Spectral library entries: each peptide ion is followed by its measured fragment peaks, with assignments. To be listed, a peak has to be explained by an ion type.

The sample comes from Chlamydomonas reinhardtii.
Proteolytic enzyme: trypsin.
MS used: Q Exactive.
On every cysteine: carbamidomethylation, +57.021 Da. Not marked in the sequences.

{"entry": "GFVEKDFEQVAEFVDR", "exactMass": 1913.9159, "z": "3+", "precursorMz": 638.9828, "peak_mz": [290.142,536.282,665.329,736.366,797.384,806.383,823.410,835.424,952.429,1080.489], "h": [56,100,64,29,29,50,18,38,19,23], "assignment": ["y2","y4","y5","y6","y13-H2O^2+","y13^2+","b7","y7","b8","b9"]}
Posterior probability: 99%

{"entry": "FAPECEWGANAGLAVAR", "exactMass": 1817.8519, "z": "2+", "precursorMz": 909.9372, "peak_mz": [227.101,387.131,416.263,586.368,605.236,657.399,678.830,702.258,734.283,771.444,791.870,842.487,899.503,900.931,1085.588,1214.642,1273.510,1374.652,1600.755,1671.792], "h": [3,7,9,16,3,7,3,9,5,11,4,9,18,3,11,4,3,6,100,9], "assignment": ["int(PE)","int(PEC)","y4","y6","b5","y7","y13-H2O^2+","int(PECEW)","b6","y8","y15-H2O^2+","y9","y10","parent-H2O^2+","y11","y12","b12-NH3","y13","y15","y16"]}
Posterior probability: 99%